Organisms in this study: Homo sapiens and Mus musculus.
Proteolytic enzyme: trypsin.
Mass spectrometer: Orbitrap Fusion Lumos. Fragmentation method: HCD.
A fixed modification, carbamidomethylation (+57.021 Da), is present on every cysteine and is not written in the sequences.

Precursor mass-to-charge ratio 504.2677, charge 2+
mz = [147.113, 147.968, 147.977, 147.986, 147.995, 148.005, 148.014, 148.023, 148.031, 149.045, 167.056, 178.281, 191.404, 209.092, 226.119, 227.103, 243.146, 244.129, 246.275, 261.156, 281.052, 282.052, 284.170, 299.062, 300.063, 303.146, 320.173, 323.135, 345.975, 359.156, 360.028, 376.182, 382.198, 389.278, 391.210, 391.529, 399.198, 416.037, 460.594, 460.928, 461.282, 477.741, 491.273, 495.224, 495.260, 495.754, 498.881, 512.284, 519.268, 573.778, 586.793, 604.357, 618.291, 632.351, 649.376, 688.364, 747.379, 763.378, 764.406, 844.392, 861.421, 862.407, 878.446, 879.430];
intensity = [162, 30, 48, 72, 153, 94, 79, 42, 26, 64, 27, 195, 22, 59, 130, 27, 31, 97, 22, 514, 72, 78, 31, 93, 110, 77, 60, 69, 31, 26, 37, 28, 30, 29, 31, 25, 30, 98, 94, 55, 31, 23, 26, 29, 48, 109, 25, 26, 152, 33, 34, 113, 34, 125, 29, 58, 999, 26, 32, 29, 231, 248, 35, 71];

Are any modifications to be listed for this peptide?
Negative.

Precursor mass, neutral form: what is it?
1006.521 Da; that is (m/z − 1.00728) times 2.

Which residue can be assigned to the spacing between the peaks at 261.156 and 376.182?
The step is 115.026; aspartate (D) has residue mass 115.027 and matches it.

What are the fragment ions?
147.113: y1 +K; 261.156: y2 +N; 376.182: y3 +D; 688.364: y6 +AQL; 320.173: b2 +YR; 391.210: b3 +A; 519.268: b4 +Q; 632.351: b5 +L; 747.379: b6 +D; 861.421: b7 +N; 243.146: y2-H2O; 244.129: y2-NH3; 359.156: y3-NH3; 303.146: b2-NH3; 844.392: b7-NH3; 491.273: a4; 604.357: a5; 495.260: precursor-H2O²⁺; 495.754: precursor-NH3²⁺

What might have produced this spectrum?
{"YRAQLDNK": "confident, 99%"}

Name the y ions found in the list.
y1, y2, y3 and y6.